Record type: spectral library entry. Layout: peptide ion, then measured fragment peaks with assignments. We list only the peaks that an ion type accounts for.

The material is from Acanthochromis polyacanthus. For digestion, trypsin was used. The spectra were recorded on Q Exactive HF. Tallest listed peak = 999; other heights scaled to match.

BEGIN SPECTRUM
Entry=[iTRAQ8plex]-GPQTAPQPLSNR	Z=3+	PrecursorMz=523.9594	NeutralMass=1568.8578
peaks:
586.331 [999] (y5)
362.232 [924] (b1)
811.443 [787] (y7)
305.210 [410] (whole tag)
175.119 [373] (y1)
670.380 [258] (b4-H2O)
759.430 [141] (b5)
688.394 [139] (b4)
101.071 [127] (Imm-Q)
569.306 [126] (y5-NH3)
376.190 [103] (y3)
489.277 [73] (y4)
714.389 [69] (y6)
697.360 [65] (y6-NH3)
END SPECTRUM
Est. probability: 99%

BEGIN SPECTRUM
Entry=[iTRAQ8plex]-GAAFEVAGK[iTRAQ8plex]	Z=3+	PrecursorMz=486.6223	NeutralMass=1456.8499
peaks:
451.316 [999] (y1)
780.418 [626] (b5)
504.304 [559] (b3)
508.338 [521] (y2)
102.055 [448] (Imm-E)
305.210 [352] (whole tag)
579.374 [342] (y3)
651.382 [338] (b4)
433.265 [312] (b2)
362.232 [187] (b1)
END SPECTRUM
Est. probability: 99%